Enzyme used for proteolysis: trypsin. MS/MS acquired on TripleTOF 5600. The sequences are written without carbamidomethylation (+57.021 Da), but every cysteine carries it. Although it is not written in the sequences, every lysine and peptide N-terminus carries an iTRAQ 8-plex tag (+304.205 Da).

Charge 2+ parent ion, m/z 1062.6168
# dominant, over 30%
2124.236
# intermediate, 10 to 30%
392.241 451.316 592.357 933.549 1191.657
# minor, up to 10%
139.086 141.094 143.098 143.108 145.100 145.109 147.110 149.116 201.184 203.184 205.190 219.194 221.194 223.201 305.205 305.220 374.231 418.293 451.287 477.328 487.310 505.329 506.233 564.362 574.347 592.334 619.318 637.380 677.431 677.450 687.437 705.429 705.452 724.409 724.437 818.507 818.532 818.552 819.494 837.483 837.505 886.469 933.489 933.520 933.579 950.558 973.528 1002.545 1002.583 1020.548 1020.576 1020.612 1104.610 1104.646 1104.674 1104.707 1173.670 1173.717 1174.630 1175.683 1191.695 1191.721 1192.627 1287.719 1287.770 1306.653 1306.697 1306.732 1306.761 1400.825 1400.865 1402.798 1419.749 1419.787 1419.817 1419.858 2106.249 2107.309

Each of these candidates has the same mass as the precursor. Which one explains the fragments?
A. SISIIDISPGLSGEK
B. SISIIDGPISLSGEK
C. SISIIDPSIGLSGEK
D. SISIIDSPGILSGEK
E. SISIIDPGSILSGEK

Answer: D (SISIIDSPGILSGEK). b and y ion matches: 15 for A, 15 for B, 15 for C, 17 for D and 15 for E.

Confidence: firm
Marked peaks: 451.316 [y1] | 637.380 [y3] | 724.409 [y4] | 837.505 [y5] | 1104.646 [y8] | 1191.695 [y9] | 1306.732 [y10] | 1419.787 [y11] | 392.241 [b1] | 505.329 [b2] | 592.357 [b3] | 705.452 [b4] | 818.532 [b5] | 933.549 [b6] | 1020.576 [b7] | 1287.770 [b10] | 1400.825 [b11] | 819.494 [y5-H2O] | 1173.670 [y9-H2O] | 1402.798 [y11-NH3] | 487.310 [b2-H2O] | 574.347 [b3-H2O] | 687.437 [b4-H2O] | 1002.583 [b7-H2O] | 477.328 [a2] | 564.362 [a3] | 677.450 [a4] | 2124.236 [parent]